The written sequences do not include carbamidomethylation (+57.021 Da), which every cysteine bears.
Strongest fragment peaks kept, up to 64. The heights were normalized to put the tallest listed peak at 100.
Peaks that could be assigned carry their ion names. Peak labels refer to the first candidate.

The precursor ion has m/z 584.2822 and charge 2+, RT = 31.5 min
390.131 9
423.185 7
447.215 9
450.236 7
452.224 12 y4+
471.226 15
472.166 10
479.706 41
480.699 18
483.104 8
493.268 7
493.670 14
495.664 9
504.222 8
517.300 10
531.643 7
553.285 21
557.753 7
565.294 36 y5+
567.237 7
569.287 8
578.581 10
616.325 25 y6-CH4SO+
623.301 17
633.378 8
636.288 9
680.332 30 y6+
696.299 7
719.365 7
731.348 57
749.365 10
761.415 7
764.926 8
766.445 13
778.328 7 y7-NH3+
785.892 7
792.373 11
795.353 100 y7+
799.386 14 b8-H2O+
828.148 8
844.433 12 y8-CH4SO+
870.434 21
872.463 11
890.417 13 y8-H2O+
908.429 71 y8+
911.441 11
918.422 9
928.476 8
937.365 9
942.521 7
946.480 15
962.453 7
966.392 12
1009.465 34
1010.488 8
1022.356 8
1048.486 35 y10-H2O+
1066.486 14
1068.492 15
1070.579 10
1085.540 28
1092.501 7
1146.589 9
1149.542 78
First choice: TGTIDDLTGM[Oxidation]K (0.99)
Modified residues: oxidation on M10; Elemental formula: C47H82N12O20S; Theoretical neutral mass: 1166.5489 Da; Error: +0.8 ppm; Explained intensity: 33%; Bond coverage: 5 of 10; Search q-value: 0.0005; Observed mass: 1166.550 Da

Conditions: Digested with trypsin. Spectra from timsTOF Pro.